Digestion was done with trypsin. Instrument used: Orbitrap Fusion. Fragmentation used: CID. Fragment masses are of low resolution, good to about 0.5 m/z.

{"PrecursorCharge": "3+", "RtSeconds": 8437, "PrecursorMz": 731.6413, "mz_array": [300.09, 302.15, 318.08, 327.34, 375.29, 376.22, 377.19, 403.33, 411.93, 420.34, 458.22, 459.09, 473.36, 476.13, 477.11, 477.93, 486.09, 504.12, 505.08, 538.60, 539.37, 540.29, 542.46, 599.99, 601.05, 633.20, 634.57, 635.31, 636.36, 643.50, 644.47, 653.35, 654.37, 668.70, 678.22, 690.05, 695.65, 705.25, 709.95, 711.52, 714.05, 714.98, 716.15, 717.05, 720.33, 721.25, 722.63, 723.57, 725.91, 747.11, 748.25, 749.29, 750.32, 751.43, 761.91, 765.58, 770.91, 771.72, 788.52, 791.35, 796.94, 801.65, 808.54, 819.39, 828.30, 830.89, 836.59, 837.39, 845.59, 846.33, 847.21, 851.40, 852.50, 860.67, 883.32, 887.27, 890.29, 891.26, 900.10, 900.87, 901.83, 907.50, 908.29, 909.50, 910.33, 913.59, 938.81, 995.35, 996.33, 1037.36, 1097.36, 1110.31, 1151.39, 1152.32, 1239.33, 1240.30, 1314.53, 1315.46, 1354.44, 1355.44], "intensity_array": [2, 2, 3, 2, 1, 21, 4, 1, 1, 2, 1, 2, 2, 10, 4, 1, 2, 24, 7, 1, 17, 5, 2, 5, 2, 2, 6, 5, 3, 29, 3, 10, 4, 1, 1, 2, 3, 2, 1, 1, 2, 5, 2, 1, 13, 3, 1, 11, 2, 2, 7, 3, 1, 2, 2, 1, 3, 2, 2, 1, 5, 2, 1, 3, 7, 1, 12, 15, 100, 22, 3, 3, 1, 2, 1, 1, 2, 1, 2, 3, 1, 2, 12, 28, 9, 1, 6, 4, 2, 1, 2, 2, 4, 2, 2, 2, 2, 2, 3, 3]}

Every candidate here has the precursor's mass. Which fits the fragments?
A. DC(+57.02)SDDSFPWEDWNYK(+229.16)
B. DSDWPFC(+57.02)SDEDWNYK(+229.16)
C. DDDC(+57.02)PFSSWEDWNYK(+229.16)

B, DSDWPFC(+57.02)SDEDWNYK(+229.16). b and y ions that find a matching peak: 11 for A, 22 for B and 14 for C.

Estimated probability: 99%
Fragment assignments:
ion	m/z
y11++	845.59
y8++	643.50
b14++	909.50
b4	504.12
y1	376.22
y2	539.37
a6	720.33
b7	908.29
y11-H2O++	836.59
y9++	723.57
a4	476.13
y3	653.35
b6	748.25
b4 iso1	505.08
y10++	796.94
y3-H2O	635.31
y7++	599.99
y2 iso1	540.29
b8	995.35
y1 iso1	377.19
y3 iso1	654.37
b3	318.08
b11	1354.44
b12++	770.91
b6 iso1	749.29
b11 iso1	1355.44
y4++	420.34
b4-H2O	486.09
b3-H2O	300.09
b8 iso1	996.33